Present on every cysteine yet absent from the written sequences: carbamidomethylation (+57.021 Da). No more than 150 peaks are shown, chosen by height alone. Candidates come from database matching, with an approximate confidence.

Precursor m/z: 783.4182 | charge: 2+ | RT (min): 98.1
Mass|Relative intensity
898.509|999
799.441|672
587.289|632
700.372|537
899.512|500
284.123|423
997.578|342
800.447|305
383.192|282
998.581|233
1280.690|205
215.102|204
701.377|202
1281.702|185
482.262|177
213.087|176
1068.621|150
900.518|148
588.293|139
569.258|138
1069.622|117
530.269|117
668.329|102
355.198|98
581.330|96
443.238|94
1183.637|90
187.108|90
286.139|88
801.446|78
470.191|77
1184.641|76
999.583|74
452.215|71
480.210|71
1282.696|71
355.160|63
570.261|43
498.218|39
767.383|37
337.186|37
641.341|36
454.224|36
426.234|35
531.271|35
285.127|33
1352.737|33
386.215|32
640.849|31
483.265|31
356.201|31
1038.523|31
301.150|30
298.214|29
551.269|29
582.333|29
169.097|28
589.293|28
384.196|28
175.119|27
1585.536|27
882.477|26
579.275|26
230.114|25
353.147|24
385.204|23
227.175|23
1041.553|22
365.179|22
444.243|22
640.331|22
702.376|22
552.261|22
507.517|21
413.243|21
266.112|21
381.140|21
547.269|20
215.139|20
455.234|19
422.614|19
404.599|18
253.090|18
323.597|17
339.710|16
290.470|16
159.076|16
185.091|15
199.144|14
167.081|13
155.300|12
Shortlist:
1. VDAPDAVVVIGSGPNR (firm, 99%)
Elemental formula: C67H112N20O23
Calculated monoisotopic mass: 1564.8209 Da
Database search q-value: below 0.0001
Taxon: Bdellovibrio bacteriovorus
Fragment assignments:
int. AP	169.10
y1	175.12
int. PD-CO	185.09
a2	187.11
int. VV	199.14
int. PD	213.09
b2	215.10
int. DAP	284.12
int. DAP isotope	285.13
b3	286.14
int. VVV	298.21
int. APDA	355.16
a4	355.20
a4 isotope	356.20
b4-H2O	365.18
b4	383.19
b4 isotope	384.20
y3	386.22
y4	443.24
y4 isotope	444.24
b5-H2O	480.21
int. PDAVV	482.26
int. PDAVV isotope	483.27
b5	498.22
y5	530.27
y5 isotope	531.27
b6	569.26
b6 isotope	570.26
int. PDAVVV	581.33
int. PDAVVV isotope	582.33
y6	587.29
y6 isotope	588.29
y6 2nd isotope	589.29
a7	640.33
y13(2+)	640.85
b7	668.33
y7	700.37
y7 isotope	701.38
y7 2nd isotope	702.38
b8	767.38
y8	799.44
y8 isotope	800.45
y8 2nd isotope	801.45
y9	898.51
y9 isotope	899.51
y9 2nd isotope	900.52
y10	997.58
y10 isotope	998.58
y10 2nd isotope	999.58
y11	1068.62
y11 isotope	1069.62
y12	1183.64
y12 isotope	1184.64
y13	1280.69
y13 isotope	1281.70
y13 2nd isotope	1282.70

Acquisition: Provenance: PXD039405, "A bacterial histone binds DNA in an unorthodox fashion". Sample conditions: organism: Bdellovibrio bacteriovorus; material: cells; extract: whole cell extract; method: Q Exactive, HCD, 120 min gradient. The protease here was trypsin. Precursor fragmentation: HCD.